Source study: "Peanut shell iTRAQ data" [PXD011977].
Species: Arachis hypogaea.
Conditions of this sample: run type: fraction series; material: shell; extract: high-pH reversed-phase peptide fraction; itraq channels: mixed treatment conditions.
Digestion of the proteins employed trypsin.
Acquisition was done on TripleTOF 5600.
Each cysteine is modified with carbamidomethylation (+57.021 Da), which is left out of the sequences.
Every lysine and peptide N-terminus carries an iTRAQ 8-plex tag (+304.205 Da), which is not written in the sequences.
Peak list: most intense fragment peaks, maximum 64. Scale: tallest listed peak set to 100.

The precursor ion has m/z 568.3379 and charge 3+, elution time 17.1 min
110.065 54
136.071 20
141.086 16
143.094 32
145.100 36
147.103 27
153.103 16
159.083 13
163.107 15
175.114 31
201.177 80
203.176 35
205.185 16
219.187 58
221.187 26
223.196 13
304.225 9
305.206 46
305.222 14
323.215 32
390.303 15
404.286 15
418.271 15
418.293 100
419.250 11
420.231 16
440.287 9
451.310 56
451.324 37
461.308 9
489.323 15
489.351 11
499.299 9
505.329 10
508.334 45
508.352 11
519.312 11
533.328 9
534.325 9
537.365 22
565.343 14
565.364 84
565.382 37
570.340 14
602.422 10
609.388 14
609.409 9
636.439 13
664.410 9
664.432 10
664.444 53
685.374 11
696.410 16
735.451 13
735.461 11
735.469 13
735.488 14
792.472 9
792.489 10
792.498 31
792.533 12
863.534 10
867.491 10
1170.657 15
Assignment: IFVAGASGSTGK (confident, 99%)
Mods: only the fixed ones
Precursor error: +2.6 ppm
Bonds covered: 10 of 11
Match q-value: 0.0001
Species: Arachis hypogaea
Measured neutral mass: 1701.992 Da
Peak identities:
m/z 390.303: a1
m/z 418.293: b1
m/z 451.324: y1
m/z 508.334: y2
m/z 537.365: a2
m/z 565.364: b2
m/z 609.388: y3
m/z 636.439: a3
m/z 664.432: b3
m/z 696.410: y4
m/z 735.469: b4
m/z 792.489: b5
m/z 863.534: b6